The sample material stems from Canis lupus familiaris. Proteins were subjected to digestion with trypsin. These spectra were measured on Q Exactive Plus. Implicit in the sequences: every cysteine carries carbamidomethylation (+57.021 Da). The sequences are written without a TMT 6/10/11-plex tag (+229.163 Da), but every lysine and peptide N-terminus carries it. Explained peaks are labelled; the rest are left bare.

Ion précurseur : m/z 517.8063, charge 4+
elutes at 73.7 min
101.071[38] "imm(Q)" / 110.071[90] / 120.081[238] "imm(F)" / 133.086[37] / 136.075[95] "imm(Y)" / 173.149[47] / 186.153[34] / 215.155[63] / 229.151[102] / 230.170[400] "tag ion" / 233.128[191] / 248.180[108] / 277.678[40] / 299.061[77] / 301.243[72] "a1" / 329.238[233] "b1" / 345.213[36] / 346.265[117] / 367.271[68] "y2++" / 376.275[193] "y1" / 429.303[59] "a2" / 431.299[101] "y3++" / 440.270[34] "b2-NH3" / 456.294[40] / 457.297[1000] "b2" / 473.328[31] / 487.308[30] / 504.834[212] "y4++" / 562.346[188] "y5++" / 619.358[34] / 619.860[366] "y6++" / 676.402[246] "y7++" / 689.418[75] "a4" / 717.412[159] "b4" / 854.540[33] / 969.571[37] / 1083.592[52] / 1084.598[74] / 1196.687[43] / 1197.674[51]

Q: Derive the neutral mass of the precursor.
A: By the relation M = (m/z − 1.00728) × 4, M is 2067.196 Da.

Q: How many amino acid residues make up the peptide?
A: Number of residues: 11.

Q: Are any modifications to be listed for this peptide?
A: Modifications to report: none.

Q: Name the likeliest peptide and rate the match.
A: VQPYLDDFQKK
Match confidence: secure

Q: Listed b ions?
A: b1, b2 and b4.